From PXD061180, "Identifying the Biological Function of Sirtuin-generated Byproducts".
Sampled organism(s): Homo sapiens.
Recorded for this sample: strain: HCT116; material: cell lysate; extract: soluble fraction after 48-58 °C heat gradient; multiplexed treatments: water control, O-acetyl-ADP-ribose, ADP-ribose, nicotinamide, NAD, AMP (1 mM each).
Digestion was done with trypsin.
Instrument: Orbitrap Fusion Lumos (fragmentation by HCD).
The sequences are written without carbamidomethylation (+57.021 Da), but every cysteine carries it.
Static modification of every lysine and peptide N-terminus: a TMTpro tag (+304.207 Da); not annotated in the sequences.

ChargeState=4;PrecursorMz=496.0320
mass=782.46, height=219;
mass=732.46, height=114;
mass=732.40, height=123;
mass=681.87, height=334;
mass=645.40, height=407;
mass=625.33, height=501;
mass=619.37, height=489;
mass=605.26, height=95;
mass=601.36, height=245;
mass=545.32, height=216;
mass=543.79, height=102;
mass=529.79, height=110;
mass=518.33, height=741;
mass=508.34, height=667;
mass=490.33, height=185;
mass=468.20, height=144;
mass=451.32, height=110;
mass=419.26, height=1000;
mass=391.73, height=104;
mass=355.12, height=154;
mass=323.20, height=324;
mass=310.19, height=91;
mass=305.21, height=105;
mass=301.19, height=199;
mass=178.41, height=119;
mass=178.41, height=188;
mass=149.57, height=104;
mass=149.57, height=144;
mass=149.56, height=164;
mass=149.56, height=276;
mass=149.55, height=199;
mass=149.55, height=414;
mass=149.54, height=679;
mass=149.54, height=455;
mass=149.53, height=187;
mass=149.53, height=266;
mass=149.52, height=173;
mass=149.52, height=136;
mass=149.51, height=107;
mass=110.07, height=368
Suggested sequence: NVTLCGHLHHGK 99%
Theoretical neutral mass: 1980.0973 Da | Mass error: +0.8 ppm | Intensity explained: 62% | Cleavages seen: 10 of 11 | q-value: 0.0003
Explained peaks: {"H immonium": 110.07, "tag ion": 305.21, "y3++": 323.20, "internal CGH": 355.12, "y4++": 391.73, "b1": 419.26, "y1": 451.32, "internal LCGH": 468.20, "a2": 490.33, "y2": 508.34, "b2": 518.33, "b7++": 543.79, "y7++": 545.32, "b3-H2O": 601.36, "b3": 619.37, "y8++": 625.33, "y3": 645.40, "y9++": 681.87, "y10++": 732.40, "b4": 732.46, "y4": 782.46}